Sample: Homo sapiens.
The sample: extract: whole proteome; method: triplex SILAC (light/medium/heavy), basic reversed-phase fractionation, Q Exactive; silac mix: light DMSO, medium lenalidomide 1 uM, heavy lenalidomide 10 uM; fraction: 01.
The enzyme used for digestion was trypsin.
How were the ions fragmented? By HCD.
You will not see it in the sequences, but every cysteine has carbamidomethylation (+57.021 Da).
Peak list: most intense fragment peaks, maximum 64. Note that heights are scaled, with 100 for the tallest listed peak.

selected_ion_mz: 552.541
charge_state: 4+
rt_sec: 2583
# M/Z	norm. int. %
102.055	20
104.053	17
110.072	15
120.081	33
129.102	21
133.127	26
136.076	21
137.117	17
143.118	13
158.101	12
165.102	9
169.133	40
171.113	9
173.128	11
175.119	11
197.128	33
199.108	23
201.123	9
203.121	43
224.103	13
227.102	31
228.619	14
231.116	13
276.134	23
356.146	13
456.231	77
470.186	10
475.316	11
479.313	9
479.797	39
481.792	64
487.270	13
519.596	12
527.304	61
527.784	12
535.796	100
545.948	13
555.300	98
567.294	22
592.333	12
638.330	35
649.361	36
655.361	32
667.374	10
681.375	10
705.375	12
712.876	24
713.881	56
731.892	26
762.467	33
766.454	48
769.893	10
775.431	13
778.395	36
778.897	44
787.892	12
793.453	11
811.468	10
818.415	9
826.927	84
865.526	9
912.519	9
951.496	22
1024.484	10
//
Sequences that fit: {"RQNGVPEENLPPIRNGNFR": "firm, 99%"}
Elemental formula: C94H151N33O29
From protein: RNA polymerase II-associated protein 3 (RPAP3, Q9H6T3)
Species: Homo sapiens
Precursor neutral mass: 2206.135 Da
Residues the ladder does not order: R1-G4, P12-F18
Annotation: 102.055 [imm(E)] | 120.081 [imm(F)] | 175.119 [y1] | 228.619 [b4²⁺] | 356.146 [int PEE] | 456.231 [b4] | 470.186 [int PEEN] | 487.270 [y8²⁺] | 527.304 [a5] | 535.796 [y9²⁺] | 555.300 [b5] | 592.333 [y10²⁺] | 649.361 [y11²⁺] | 713.881 [y12²⁺] | 769.893 [y13-NH3²⁺] | 778.395 [y13²⁺] | 778.897 [y13²⁺ M+1] | 818.415 [y14-NH3²⁺] | 826.927 [y14²⁺] | 1024.484 [b9]